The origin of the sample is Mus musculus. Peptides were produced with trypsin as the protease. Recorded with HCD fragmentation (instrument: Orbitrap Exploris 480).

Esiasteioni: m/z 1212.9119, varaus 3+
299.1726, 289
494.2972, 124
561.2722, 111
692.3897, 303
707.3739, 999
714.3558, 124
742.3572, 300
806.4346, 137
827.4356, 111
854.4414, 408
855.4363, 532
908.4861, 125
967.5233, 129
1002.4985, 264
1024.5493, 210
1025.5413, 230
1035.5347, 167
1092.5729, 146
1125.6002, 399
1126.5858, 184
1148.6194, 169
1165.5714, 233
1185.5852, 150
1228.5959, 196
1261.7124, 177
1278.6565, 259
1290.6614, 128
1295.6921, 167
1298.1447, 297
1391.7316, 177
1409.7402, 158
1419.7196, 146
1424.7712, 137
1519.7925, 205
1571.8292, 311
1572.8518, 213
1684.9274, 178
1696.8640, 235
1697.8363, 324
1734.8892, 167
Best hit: GQLINVMNKDDPDWWQGETNGLTGLFPSNYVK [high, 90%]
Modified residues: none
Elemental formula: C163H242N42O51S
Calculated monoisotopic mass: 3635.7355 Da
Cleavages seen: 10 of 31
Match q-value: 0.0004
Assignments: 707.3739 is y6, 854.4414 is y7, 967.5233 is y8, 1024.5493 is y9, 1125.6002 is y10, 1295.6921 is y12, 1409.7402 is y13, 1696.8640 is y16, 299.1726 is b3, 1228.5959 is b11, 1278.6565 is y12-NH3, 1391.7316 is y13-H2O